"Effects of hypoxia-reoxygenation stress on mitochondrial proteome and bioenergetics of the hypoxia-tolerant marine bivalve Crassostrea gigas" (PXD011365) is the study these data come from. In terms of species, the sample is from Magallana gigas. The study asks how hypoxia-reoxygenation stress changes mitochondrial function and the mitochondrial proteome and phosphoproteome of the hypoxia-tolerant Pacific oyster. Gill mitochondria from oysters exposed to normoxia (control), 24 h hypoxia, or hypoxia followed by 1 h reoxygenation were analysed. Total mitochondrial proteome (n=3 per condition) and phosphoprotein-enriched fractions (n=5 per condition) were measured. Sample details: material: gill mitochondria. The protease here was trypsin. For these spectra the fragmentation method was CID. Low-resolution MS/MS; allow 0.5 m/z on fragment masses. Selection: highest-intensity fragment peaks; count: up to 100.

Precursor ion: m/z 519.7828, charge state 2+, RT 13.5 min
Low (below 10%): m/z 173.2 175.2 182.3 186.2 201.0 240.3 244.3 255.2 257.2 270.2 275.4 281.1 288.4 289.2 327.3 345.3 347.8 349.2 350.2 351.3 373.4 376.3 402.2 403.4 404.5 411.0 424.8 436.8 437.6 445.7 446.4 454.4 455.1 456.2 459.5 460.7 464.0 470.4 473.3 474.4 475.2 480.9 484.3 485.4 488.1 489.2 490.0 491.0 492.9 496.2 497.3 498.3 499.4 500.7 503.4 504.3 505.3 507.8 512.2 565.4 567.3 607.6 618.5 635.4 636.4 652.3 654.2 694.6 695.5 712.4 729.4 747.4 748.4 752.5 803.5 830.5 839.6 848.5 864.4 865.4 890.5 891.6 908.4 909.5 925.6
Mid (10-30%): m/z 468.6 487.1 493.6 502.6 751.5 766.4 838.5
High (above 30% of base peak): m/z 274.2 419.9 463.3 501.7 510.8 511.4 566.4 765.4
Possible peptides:
  LSSGKYEVR: very high
Chemical formula: C45H75N13O15; Calculated mass: 1037.5506 Da; Precursor mass error: +0.5 ppm; Bond coverage: 8 of 8
Ions assigned:
175.2  y1
274.2  y2
403.4  y3
566.4  y4
694.6  y5
751.5  y6
838.5  y7
419.9  y7^2+
925.6  y8
463.3  y8^2+
288.4  b3
345.3  b4
473.3  b5
636.4  b6
765.4  b7
257.2  y2-17
411.0  y7-18^2+
618.5  b6-18
747.4  b7-18
510.8  precursor-18^2+
404.5  y3 M+1
474.4  b5 M+1
567.3  y4 M+1
695.5  y5 M+1
752.5  y6 M+1
766.4  b7 M+1
839.6  y7 M+1